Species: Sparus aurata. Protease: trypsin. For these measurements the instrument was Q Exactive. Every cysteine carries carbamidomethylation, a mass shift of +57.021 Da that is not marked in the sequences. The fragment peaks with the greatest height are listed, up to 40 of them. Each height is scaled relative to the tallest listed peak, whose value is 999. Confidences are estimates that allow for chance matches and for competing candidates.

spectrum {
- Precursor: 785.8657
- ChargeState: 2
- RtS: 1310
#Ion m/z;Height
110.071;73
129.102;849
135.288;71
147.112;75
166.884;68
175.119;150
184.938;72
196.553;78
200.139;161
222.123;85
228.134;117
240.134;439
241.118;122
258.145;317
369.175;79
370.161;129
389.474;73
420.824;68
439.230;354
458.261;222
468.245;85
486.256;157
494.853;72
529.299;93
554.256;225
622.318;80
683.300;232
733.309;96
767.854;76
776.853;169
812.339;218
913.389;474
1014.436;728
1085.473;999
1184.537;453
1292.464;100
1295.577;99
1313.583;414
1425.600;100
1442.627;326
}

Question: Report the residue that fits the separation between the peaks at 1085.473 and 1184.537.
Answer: The step is 99.064; valine (V) has residue mass 99.068 and matches it.

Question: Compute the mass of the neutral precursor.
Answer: Mass (neutral) 1569.717 Da, computed as (m/z − 1.00728) × 2.

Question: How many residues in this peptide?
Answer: Residues: 13.

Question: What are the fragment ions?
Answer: y1 +R (175.119) | y3 +TY (439.230) | y4 +D (554.256) | y5 +E (683.300) | y6 +E (812.339) | y7 +T (913.389) | y8 +T (1014.436) | y9 +A (1085.473) | y10 +V (1184.537) | y11 +E (1313.583) | y12 +E (1442.627) | b2 +KE (258.145) | b4 +EV (486.256) | y11-H2O (1295.577) | y12-NH3 (1425.600) | b2-H2O (240.134) | b2-NH3 (241.118) | b3-H2O (369.175) | b3-NH3 (370.161) | b4-H2O (468.245) | a4 (458.261) | precursor-H2O++ (776.853)

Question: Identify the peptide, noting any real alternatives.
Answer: KEEVATTEEDTYR (near certain)

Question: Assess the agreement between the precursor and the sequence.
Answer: The computed m/z is 785.8652; the error is therefore +0.6 ppm.